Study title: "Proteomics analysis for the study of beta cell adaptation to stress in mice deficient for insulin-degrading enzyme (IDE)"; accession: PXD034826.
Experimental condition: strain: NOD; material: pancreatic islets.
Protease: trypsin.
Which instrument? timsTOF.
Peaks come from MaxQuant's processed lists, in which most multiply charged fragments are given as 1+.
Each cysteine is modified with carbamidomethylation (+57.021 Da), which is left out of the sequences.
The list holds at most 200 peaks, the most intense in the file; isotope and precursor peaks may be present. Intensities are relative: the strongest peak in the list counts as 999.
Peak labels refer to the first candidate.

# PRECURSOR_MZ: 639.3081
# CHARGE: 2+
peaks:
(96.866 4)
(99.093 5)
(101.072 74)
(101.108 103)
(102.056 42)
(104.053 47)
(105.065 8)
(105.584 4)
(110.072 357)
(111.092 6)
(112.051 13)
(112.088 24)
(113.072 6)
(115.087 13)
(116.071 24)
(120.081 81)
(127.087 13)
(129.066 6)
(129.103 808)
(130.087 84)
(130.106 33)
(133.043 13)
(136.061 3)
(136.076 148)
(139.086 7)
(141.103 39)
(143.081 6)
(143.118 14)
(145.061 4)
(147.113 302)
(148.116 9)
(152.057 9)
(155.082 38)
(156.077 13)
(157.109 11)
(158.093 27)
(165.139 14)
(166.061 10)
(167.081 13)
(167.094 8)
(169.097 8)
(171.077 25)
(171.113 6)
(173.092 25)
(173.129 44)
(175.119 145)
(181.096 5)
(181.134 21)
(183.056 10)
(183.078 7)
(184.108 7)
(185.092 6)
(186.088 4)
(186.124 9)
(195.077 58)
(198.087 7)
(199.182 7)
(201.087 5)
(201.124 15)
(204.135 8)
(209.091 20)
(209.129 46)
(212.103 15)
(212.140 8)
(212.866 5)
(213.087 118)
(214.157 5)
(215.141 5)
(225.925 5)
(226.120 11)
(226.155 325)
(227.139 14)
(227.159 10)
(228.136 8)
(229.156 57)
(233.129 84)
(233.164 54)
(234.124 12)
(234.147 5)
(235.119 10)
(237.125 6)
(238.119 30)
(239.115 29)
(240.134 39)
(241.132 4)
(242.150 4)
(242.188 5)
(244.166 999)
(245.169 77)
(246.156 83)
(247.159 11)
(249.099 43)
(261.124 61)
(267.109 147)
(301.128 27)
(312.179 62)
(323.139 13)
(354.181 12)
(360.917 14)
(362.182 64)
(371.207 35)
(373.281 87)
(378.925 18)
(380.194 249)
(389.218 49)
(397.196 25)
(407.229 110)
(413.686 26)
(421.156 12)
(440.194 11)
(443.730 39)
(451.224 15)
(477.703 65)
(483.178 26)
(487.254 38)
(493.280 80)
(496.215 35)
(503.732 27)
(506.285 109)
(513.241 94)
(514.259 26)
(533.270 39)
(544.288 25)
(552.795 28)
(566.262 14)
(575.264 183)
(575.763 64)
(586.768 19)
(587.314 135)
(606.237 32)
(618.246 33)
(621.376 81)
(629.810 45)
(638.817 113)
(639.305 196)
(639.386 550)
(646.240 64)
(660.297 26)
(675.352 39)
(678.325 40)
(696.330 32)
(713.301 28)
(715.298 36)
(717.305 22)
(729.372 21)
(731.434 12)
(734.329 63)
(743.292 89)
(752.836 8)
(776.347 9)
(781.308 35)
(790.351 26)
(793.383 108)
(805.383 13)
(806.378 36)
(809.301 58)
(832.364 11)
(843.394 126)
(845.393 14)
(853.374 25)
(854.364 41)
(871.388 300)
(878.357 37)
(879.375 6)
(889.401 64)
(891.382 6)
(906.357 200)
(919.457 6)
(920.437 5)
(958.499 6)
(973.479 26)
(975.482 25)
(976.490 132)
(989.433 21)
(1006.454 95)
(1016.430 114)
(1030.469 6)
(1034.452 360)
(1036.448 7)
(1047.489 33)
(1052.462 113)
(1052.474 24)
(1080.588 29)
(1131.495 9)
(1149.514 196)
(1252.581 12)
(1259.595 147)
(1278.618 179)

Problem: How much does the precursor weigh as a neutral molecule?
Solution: Applying (m/z − 1.00728) × 2 yields 1276.602 Da.

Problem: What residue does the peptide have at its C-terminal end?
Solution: That is lysine (K).

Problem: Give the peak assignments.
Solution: 244.166 = y2, 129.103 = y1-18, 1034.452 = b8, 110.072 = Imm-H, 226.155 = b2, 147.113 = y1, 871.388 = b7, 639.305 = prec^2+, 1149.514 = y9, 575.264 = y9^2+, 136.076 = Imm-Y, 843.394 = a7, 1052.462 = y8, 407.229 = y3, 101.108 = a1, 1006.454 = a8, 743.292 = int PYCNAH, 130.087 = y1-17, 233.129 = int PY-28, 245.169 = y2 isotope, 575.763 = y9^2+ isotope, 889.401 = y7, 734.329 = b6, 261.124 = int PY, 389.218 = b3, 209.129 = b2-17, 854.364 = b7-17, 371.207 = b3-18, 130.106 = y1-18 isotope, 606.237 = int PYCNA, 301.128 = int HY, 158.093 = int NA-28, 483.178 = int CNAH, 544.288 = y4, 853.374 = b7-18, 717.305 = b6-17, 729.372 = y6, 566.262 = b9^2+, 227.139 = y2-17, 133.043 = Imm-C(cam), 421.156 = int PYC, 227.159 = b2 isotope, 148.116 = y1 isotope, 1131.495 = b9, 186.088 = int NA

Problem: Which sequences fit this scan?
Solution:
* KPYCNAHYPK (99%)

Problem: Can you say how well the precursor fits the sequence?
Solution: The computed m/z is 639.3084; the error is therefore -0.5 ppm.